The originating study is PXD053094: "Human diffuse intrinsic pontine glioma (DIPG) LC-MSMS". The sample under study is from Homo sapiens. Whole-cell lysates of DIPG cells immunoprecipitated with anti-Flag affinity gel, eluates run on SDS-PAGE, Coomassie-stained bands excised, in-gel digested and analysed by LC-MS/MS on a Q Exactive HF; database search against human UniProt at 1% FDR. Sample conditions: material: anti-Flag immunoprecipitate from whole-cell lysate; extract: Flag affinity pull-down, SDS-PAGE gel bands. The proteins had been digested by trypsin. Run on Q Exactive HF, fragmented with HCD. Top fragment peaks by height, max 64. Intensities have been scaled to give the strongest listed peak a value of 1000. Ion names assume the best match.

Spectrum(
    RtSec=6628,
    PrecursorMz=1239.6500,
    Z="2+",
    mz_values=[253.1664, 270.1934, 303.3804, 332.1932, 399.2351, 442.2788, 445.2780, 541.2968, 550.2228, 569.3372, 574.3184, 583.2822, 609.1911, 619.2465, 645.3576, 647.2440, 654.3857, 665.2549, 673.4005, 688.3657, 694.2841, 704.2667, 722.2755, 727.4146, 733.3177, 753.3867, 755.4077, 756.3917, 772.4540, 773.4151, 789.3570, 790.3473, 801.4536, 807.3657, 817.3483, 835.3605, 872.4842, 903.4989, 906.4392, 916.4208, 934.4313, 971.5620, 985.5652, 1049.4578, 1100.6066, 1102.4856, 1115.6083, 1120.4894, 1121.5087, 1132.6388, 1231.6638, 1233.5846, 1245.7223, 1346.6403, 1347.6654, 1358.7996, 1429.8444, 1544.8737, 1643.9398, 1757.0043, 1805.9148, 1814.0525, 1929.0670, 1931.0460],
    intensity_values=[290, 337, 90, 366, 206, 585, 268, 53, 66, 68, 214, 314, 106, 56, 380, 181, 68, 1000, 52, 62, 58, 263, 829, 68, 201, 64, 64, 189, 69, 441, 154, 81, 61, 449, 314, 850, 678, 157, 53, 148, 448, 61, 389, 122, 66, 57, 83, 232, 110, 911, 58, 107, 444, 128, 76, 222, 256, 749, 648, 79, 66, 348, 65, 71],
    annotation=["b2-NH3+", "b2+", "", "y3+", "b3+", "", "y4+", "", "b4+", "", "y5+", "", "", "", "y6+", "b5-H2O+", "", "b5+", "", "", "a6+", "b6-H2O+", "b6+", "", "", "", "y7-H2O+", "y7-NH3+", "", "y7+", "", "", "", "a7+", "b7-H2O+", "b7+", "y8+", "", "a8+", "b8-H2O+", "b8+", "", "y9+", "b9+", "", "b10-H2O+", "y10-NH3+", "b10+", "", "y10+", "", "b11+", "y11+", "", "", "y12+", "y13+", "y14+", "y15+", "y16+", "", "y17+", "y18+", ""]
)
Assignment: LREC[Trioxidation]DGLVDALIFIVQAEIGQK
Confidence in the match: 90%
Formula: C108H180N28O36S; Share of listed intensity explained: 81%; Bonds covered: 18 of 21; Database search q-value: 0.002; Protein match: Catenin delta-1 (CTNND1, O60716); Protein's organism: Homo sapiens; Neutral mass: 2477.285 Da; Residues whose order the peaks leave open: L1-R2, G20-K22